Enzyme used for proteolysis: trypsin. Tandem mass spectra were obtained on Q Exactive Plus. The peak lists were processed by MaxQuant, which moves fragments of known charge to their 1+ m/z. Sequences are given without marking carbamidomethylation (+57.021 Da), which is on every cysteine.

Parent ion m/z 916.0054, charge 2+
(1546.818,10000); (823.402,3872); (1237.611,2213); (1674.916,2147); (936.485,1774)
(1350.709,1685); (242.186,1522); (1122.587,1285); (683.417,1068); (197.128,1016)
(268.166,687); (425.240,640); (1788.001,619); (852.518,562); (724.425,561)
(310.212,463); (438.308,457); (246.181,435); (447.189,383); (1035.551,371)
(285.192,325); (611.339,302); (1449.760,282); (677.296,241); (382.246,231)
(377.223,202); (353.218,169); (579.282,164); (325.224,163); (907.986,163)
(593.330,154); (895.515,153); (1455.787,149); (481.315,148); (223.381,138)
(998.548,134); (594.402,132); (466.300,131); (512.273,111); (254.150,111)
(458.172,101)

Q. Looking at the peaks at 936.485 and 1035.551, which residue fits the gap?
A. Delta = 99.066; match: valine (V) (residue mass 99.068).

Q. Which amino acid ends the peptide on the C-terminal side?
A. K, lysine.

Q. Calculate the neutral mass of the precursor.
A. In daltons, 1829.996, from (m/z − 1.00728) × 2.

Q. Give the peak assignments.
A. 197.128 is PV internal, 246.181 is y2+, 268.166 is b2-NH3+, 285.192 is b2+, 310.212 is PVI internal, 325.224 is KPV internal, 377.223 is y3+, 382.246 is b3+, 425.240 is PVID internal, 438.308 is KPVI internal, 447.189 is PFSD internal, 481.315 is b4+, 512.273 is PVIDS internal, 579.282 is y5+, 594.402 is b5+, 611.339 is PVIDSV internal, 677.296 is PFSDMV internal, 823.402 is y7+, 936.485 is y8+, 1035.551 is y9+, 1122.587 is y10+, 1237.611 is y11+, 1350.709 is y12+, 1449.760 is y13+, 1546.818 is y14+, 1674.916 is y15+

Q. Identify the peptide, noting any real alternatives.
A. [Carbamyl]-IKPVIDSVLPFSDMVK
Probability: 0.85

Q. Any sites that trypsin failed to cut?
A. The peptide contains none.

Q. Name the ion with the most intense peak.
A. Assignment for m/z 1546.818: y14+, i.e. the last 14 residues (PVIDSVLPFSDMVK), charge 1+.

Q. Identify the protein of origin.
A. Putative NAD-dependent alcohol dehydrogenase (adh4, A0A060HUC6), residues 316 to 331.